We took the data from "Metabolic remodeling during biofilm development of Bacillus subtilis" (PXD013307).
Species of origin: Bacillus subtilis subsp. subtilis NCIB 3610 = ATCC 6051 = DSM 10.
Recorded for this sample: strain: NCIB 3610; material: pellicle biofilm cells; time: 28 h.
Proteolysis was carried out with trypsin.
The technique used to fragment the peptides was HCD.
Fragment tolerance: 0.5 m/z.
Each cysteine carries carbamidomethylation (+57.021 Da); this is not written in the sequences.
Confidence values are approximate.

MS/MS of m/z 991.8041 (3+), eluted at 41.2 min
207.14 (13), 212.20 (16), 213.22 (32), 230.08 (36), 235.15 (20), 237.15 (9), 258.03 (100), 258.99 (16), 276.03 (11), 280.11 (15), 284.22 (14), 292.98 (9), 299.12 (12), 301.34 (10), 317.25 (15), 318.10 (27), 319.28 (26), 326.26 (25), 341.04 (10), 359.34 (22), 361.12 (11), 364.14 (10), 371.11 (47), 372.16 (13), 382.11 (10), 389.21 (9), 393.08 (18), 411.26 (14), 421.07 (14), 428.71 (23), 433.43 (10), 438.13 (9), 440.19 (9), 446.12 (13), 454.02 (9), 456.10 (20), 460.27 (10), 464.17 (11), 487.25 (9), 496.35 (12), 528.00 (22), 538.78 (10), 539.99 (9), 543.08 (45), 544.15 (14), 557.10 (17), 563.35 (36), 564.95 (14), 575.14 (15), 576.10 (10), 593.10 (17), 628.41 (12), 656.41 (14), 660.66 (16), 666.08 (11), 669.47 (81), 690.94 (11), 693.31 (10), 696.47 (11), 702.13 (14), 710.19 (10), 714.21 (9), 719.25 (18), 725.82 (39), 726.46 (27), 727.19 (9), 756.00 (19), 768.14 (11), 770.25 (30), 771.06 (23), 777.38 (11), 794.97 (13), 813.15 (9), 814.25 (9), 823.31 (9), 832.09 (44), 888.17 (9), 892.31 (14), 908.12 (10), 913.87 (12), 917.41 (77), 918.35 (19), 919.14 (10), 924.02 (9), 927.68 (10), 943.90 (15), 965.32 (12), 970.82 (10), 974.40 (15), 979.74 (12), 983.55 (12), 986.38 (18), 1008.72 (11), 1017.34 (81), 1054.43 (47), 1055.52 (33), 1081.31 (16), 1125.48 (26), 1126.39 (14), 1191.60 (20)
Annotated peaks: 669.47 -> y12++ | 1017.34 -> y18++ | 917.41 -> y8 | 1054.43 -> y9 | 543.08 -> y5 | 832.09 -> y15++ | 725.82 -> y13++ | 563.35 -> y10++ | 1055.52 -> y9 iso1 | 770.25 -> y7 | 318.10 -> b3-H2O | 1125.48 -> y10 | 456.10 -> y4 | 235.15 -> b2 | 918.35 -> y8 iso1 | 593.10 -> b5 | 1081.31 -> y19++ | 575.14 -> b5-H2O | 656.41 -> y6 or b11++ | 1126.39 -> y10 iso1 | 544.15 -> y5 iso1 | 446.12 -> b4-H2O | 207.14 -> a2 | 464.17 -> b4 | 813.15 -> b7
Leading candidate: FSTQEYGKPCIPDLPDAHFNISHSGR [near certain]
Mods: only the fixed ones | Theoretical neutral mass: 2972.3875 Da | Precursor mass error: +1.0 ppm | Protein: 4'-phosphopantetheinyl transferase Sfp (sfp, P39135) | Protein's organism: Bacillus subtilis | Precursor neutral mass: 2972.390 Da | Order not shown by the fragments: F1-S2, T3-Q4, Y6-G7, P9-I11, P12-D13, P15-D16, N20-I21, H23-R26